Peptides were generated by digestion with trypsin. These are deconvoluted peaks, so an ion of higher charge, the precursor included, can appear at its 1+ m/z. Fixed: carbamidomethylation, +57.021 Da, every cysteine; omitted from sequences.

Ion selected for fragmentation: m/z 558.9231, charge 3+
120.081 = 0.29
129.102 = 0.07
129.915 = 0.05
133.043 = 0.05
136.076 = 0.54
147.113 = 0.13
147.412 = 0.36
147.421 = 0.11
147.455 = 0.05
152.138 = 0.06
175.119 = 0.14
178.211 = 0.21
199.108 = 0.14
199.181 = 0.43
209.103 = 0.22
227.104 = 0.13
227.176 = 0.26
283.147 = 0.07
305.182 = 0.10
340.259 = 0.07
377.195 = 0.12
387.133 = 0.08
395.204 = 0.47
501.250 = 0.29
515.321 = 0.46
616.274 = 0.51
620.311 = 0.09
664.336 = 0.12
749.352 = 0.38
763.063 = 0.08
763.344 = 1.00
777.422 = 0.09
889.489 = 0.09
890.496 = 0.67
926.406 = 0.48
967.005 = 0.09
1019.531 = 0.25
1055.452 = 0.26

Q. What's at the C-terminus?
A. Arginine, R.

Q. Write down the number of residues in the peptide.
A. It contains 13 residues.

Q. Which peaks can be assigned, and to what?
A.
120.081 → Imm-F
136.076 → Imm-Y
175.119 → y1
209.103 → b2
377.195 → b4-H2O
395.204 → b4
501.250 → y3
616.274 → y4
620.311 → b6
749.352 → b7
763.344 → y5
926.406 → y6
1055.452 → y7

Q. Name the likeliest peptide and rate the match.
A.
1) HAVSPQEYFDYYR (99%)

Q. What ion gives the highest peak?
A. m/z 763.344 is due to y5, that is, the last 5 residues (FDYYR), charge 1+.

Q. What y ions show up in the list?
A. y1, y3, y4, y5, y6 and y7.